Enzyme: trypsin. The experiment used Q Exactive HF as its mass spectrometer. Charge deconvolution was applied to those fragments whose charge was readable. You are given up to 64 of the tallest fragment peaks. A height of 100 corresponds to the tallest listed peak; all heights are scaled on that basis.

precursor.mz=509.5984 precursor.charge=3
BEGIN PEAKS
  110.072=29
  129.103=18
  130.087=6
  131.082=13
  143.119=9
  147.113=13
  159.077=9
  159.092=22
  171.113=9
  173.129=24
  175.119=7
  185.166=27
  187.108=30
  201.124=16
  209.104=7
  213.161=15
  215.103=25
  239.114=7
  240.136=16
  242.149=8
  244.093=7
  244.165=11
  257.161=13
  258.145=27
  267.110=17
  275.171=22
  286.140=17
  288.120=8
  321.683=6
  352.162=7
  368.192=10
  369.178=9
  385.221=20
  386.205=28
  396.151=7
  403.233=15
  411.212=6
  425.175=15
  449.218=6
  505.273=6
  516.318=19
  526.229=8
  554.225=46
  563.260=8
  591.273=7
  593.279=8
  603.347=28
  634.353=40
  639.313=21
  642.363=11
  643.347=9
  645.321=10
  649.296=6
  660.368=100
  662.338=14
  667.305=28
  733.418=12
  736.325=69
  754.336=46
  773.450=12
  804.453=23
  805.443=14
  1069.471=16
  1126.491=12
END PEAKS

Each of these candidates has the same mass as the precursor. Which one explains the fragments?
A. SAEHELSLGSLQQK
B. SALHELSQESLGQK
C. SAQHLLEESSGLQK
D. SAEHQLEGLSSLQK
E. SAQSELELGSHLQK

A, SAEHELSLGSLQQK. Matching b and y ions: 13 for A, 3 for B, 3 for C, 5 for D and 3 for E.

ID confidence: 0.99
Annotation:
m/z 110.072: imm H
m/z 129.103: y1-H2O
m/z 130.087: y1-NH3
m/z 131.082: a2
m/z 143.119: int LG-CO
m/z 147.113: y1
m/z 159.077: b2
m/z 171.113: int LG
m/z 173.129: int LS-CO
m/z 201.124: int LS
m/z 239.114: int EH-CO
m/z 242.149: int LQ
m/z 257.161: y2-H2O
m/z 258.145: y2-NH3
m/z 267.110: int EH
m/z 275.171: y2
m/z 288.120: b3
m/z 321.683: y6-H2O++
m/z 385.221: y3-H2O
m/z 386.205: y3-NH3
m/z 396.151: int EHE
m/z 403.233: y3
m/z 425.175: b4
m/z 516.318: y4
m/z 526.229: a5
m/z 554.225: b5
m/z 603.347: y5
m/z 639.313: a6
m/z 642.363: y6-H2O
m/z 643.347: y6-NH3
m/z 649.296: b6-H2O
m/z 660.368: y6
m/z 667.305: b6
m/z 736.325: b7-H2O
m/z 754.336: b7
m/z 773.450: y7